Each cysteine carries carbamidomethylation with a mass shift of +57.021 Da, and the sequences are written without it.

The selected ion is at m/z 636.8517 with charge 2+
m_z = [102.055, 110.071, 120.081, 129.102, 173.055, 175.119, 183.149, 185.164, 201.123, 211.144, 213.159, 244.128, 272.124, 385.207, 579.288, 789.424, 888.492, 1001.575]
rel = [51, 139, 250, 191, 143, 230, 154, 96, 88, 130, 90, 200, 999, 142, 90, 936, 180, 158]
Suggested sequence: DGVIVPIFQER [very strong, 99%]
Modifications: none | Share of listed intensity explained: 90% | Cleavages seen: 6 of 10 | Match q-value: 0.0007 | Protein match: Tissue alpha-L-fucosidase (Fuca1, P17164) | Protein positions: 340-350 | Organism: Rattus norvegicus | Neutral mass: 1271.689 Da
Ion assignments: 175.119 -> y1 +R, 579.288 -> y4 +FQE, 789.424 -> y6 +PI, 888.492 -> y7 +V, 1001.575 -> y8 +I, 173.055 -> b2 +DG, 272.124 -> b3 +V, 385.207 -> b4 +I, 244.128 -> a3, 183.149 -> PI-CO internal, 185.164 -> VI-CO internal, 211.144 -> PI internal, 213.159 -> VI internal, 102.055 -> immonium E, 120.081 -> immonium F

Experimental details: Organism(s): Rattus norvegicus. Sample conditions: method: nanoLC-MS/MS, data-dependent acquisition, label-free. Protease: trypsin.